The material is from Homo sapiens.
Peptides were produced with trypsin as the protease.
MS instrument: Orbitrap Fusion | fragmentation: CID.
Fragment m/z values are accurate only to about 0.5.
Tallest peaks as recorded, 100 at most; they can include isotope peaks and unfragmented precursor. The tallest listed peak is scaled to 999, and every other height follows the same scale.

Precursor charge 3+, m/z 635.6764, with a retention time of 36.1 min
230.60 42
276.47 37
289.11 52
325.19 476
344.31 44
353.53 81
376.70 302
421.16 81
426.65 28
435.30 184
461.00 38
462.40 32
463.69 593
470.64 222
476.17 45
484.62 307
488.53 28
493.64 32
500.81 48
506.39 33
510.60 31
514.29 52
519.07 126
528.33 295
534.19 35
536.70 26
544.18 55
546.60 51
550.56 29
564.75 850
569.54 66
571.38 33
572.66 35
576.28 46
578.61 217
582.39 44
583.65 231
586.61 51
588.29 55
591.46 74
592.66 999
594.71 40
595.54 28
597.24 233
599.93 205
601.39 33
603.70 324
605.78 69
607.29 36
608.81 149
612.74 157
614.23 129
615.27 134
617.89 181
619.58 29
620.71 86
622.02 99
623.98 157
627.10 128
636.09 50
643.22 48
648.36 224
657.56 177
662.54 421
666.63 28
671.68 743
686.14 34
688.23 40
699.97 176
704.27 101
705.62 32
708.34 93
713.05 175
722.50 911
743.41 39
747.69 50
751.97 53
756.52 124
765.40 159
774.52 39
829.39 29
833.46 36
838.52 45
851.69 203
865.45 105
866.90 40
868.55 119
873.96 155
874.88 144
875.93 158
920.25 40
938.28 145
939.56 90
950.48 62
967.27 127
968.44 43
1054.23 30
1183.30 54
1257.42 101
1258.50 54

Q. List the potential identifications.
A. (tmt)-RFDGYVSESATSK(tmt) - 99%

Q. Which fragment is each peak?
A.
mz,ion
353.53,b4 2+
376.70,y1
426.65,y6 2+
463.69,y2
484.62,b6 2+
546.60,y3-H2O
564.75,y3
583.65,b8-H2O 2+
592.66,b8 2+
620.71,a3 or y10-H2O 2+
627.10,b9-H2O 2+
662.54,b10-H2O 2+
671.68,b10 2+
851.69,y6
868.55,b5